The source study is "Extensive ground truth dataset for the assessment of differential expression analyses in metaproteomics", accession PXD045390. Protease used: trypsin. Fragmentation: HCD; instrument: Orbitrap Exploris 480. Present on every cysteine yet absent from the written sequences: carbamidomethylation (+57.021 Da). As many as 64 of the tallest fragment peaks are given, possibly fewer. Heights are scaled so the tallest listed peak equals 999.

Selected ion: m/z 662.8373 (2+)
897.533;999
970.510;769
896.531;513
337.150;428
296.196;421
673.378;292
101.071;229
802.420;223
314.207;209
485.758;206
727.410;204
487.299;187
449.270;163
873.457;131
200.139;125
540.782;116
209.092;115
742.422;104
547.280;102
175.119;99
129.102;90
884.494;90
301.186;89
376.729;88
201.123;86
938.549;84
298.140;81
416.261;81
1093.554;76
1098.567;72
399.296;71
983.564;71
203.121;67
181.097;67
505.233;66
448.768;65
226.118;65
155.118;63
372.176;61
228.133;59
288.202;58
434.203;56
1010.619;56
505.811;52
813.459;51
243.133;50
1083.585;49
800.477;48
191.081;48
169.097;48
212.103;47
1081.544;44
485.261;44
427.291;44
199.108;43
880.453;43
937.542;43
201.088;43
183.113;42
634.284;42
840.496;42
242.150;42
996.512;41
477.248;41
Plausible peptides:
- EPQPAEWAQLR [confident, 99%]
Calculated monoisotopic mass: 1323.6571 Da
Precursor error: +2.2 ppm
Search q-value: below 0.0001
Fragment ions:
- imm. Q, 101.071
- y1, 175.119
- a2, 199.108
- b2-18, 209.092
- y2, 288.202
- int(PAE), 298.140
- b3-18, 337.150
- y3, 416.261
- b4-18, 434.203
- y8-17(2+), 477.248
- y8(2+), 485.758
- y4, 487.299
- y9-18(2+), 540.782
- b6-18, 634.284
- y5, 673.378
- y6, 802.420
- y7, 873.457
- y8, 970.510
- y9-17, 1081.544
- y9, 1098.567
Likely also present: LEEIIPAGQVAGK, charge 2, m/z 662.87; its peaks: b2 243.133, b3 372.176, b4 485.261, y8 727.410, y9 840.496